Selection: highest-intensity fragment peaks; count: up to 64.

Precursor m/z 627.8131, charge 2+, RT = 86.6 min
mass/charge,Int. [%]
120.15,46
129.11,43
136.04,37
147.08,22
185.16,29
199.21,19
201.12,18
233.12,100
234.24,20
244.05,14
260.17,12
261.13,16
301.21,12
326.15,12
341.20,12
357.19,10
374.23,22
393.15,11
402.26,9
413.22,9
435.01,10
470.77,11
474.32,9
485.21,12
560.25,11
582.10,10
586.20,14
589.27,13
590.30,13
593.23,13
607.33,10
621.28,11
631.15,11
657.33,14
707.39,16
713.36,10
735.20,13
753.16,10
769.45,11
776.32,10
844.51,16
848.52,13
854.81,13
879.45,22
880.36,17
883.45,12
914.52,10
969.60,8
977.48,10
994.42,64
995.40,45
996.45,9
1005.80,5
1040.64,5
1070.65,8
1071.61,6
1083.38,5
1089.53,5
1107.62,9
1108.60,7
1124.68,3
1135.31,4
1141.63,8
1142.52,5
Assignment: FLDGDFWNLK
Chance of being right: 99%
Mass error: +2.8 ppm | Matched intensity: 36% | Bond coverage: 8 of 9 | Precursor neutral mass: 1253.612 Da | Residues the ladder does not order: G4-D5
Fragment annotation:
y1	147.08
y2	260.17
y3	374.23
y4	560.25
y5	707.39
y7	879.45
y8	994.42
y9	1107.62
b2	261.13
y1-18	129.11
y3-17	357.19
y9-18	1089.53
a2	233.12
b8-18 or y8-17	977.48

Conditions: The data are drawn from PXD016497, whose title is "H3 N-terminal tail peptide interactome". Sample origin: Xenopus laevis. Sample conditions: material: egg extract; extract: biotinylated H3.3 N-terminal tail peptide pull-down, streptavidin beads. Enzyme used for proteolysis: trypsin. Data were collected with HCD fragmentation on Orbitrap Fusion. Low-resolution MS/MS; allow 0.5 m/z on fragment masses.